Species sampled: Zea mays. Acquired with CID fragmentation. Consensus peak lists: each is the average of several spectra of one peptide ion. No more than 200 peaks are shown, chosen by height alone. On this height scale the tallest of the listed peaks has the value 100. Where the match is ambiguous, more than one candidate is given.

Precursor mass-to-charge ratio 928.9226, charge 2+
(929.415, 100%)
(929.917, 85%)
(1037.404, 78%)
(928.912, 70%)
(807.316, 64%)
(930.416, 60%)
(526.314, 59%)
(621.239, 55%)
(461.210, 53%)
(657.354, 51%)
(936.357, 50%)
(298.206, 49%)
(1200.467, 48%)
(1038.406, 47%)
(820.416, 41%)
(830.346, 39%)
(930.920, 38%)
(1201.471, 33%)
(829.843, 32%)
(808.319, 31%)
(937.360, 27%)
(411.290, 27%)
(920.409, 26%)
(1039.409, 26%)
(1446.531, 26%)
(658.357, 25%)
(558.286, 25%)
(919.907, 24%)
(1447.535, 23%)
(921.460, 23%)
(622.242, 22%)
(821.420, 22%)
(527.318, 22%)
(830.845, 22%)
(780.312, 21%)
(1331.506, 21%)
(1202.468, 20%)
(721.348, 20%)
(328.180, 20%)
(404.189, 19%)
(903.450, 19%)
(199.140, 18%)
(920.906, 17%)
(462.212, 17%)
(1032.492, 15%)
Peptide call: VVVLDMYTEWC(+57.02)GPC(+57.02)K, 99%
Mods: carbamidomethylation on C11 and carbamidomethylation on C14
Calculated monoisotopic mass: 1855.8307 Da
Share of listed intensity explained: 95%
Assignments: 404.189 [y3], 461.210 [y4], 621.239 [y5], 807.316 [y6], 936.357 [y7], 1037.404 [y8], 1200.467 [y9], 1331.506 [y10], 1446.531 [y11], 780.312 [y12^2+], 829.843 [y13^2+], 199.140 [b2], 298.206 [b3], 411.290 [b4], 526.314 [b5], 657.354 [b6], 820.416 [b7], 921.460 [b8], 903.450 [b8-18], 1032.492 [b9-18], 919.907 [parent-18^2+], 928.912 [parent^2+], 328.180 [internal VLD], 462.212 [y4 isotope], 527.318 [b5 isotope], 622.242 [y5 isotope], 658.357 [b6 isotope], 808.319 [y6 isotope], 821.420 [b7 isotope], 830.346 [y13^2+ isotope], 830.845 [y13^2+ 2nd isotope], 920.409 [parent-18^2+ isotope], 920.906 [parent-18^2+ 2nd isotope], 929.415 [parent^2+ isotope], 929.917 [parent^2+ 2nd isotope], 930.416 [parent^2+ 3rd isotope], 937.360 [y7 isotope], 1038.406 [y8 isotope], 1039.409 [y8 2nd isotope], 1201.471 [y9 isotope], 1202.468 [y9 2nd isotope], 1447.535 [y11 isotope]